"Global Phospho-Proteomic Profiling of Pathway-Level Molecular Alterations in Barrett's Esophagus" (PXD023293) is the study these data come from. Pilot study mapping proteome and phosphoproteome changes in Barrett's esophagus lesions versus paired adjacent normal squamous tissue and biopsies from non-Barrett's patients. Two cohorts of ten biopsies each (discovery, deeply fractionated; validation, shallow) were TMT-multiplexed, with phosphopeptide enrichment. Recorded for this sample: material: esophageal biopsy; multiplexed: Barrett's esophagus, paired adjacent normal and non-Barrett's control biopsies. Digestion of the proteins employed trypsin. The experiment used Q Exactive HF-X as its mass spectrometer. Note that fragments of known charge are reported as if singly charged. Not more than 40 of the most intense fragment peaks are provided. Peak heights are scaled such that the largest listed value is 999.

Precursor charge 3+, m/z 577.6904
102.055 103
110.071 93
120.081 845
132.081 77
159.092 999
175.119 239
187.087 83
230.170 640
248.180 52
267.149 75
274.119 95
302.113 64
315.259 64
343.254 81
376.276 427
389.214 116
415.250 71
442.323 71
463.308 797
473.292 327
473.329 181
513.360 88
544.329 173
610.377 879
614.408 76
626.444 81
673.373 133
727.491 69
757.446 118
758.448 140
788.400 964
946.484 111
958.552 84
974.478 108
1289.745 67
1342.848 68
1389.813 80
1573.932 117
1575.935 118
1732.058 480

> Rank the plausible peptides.
[TMT6plex]-IVALFPK[TMT6plex]DVDR
Confidence: near certain
Alternative assignments: none

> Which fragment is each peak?
y1 (175.119) | y3 (389.214) | y6 (958.552) | y9 (1289.745) | b1 (343.254) | b2 (442.323) | b3 (513.360) | b4 (626.444) | b8 (1342.848) | a1 (315.259) | immonium F (120.081) | whole tag (230.170)

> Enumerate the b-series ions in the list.
b1, b2, b3, b4 and b8.

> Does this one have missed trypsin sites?
No cut occurred after K7, so the count is 1.

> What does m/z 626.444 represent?
The peak at m/z 626.444 comes from b4, that is, the first 4 residues (IVAL), charge 1+.